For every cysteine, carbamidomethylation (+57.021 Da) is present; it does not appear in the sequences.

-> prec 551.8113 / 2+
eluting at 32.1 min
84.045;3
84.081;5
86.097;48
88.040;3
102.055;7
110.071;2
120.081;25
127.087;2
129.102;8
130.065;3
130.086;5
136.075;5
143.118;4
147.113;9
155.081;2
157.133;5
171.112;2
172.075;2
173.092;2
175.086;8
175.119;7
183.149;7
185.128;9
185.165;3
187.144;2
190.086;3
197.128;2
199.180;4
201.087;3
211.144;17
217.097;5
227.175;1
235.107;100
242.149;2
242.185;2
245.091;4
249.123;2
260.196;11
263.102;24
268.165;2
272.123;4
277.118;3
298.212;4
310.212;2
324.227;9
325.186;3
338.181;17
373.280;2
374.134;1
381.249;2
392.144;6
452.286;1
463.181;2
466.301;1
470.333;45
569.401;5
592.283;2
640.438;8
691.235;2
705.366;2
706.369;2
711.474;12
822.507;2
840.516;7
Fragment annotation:
84.045 → imm E-H2O
84.081 → imm K-NH3
86.097 → imm L/I
88.040 → a(1)
102.055 → imm E
120.081 → imm F
129.102 → y(1)-H2O
130.086 → y(1)-NH3
143.118 → int. AV-CO
147.113 → y(1)
171.112 → int. AV
173.092 → int. EA-CO
183.149 → int. PL-CO
197.128 → int. VP
199.180 → int. LI-CO
201.087 → int. EA
211.144 → int. PL
227.175 → int. LI
235.107 → a(2)
242.149 → int. AAV
242.185 → y(2)-H2O
245.091 → b(2)-H2O
249.123 → int. FE-CO
260.196 → y(2)
263.102 → b(2)
268.165 → int. AVP
272.123 → int. EAA
277.118 → int. FE
310.212 → int. VPL
324.227 → int. PLI
373.280 → y(3)
374.134 → b(3)-H2O
381.249 → int. AVPL
392.144 → b(3)
463.181 → b(4)
470.333 → y(4)
569.401 → y(5)
640.438 → y(6)
711.474 → y(7)
822.507 → y(8)-H2O
840.516 → y(8)
Best hit: DFEAAVPLIK
P(correct): 0.99
Other candidates: n/a
Elemental formula: C52H83N11O15 | Monoisotopic mass: 1101.6070 Da | Precursor mass error: +0.9 ppm | Intensity explained: 82% | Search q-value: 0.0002 | Protein match: 5,10-methylenetetrahydromethanopterin reductase (mer, O27784) | Protein's organism: Methanothermobacter thermautotrophicus | Order not fixed by the main ion series: D1-F2

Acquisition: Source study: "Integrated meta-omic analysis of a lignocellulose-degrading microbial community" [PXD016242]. The sample: organism: SEM1b microbial consortium (Ruminiclostridium thermocellum, Coprothermobacter proteolyticus, Methanothermobacter thermautotrophicus and others); material: cells from culture; medium: spruce cellulose medium; time: 18 h. The digestion used trypsin. Fragmentation: HCD; instrument: Q Exactive.